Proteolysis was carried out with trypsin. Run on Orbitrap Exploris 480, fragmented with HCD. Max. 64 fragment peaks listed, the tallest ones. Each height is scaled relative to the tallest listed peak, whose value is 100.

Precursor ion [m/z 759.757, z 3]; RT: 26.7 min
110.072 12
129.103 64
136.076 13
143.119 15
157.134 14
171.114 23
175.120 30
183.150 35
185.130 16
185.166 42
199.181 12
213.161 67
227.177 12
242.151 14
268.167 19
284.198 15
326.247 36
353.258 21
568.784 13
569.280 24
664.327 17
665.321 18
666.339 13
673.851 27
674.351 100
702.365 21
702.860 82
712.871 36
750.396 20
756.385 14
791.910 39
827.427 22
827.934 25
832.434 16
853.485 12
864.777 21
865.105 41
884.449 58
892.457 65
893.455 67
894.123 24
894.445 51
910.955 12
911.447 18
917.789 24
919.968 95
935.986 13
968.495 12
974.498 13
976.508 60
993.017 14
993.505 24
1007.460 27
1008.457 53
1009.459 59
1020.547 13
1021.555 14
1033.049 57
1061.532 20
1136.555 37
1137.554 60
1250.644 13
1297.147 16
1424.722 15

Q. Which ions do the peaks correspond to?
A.
* 110.072 = imm H
* 175.120 = y1
* 185.166 = a2
* 213.161 = b2
* 326.247 = b3
* 712.871 = y12++
* 756.385 = y13++
* 791.910 = y14++
* 827.427 = y15++
* 827.934 = y15++ 13C
* 832.434 = y7
* 884.449 = y16++
* 910.955 = y17-H2O++
* 911.447 = y17-NH3++
* 919.968 = y17++
* 976.508 = y18++
* 1033.049 = y19++
* 1424.722 = y12

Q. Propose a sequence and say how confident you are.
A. LVLLANAASPHTEKWASELAR (prob. 99%)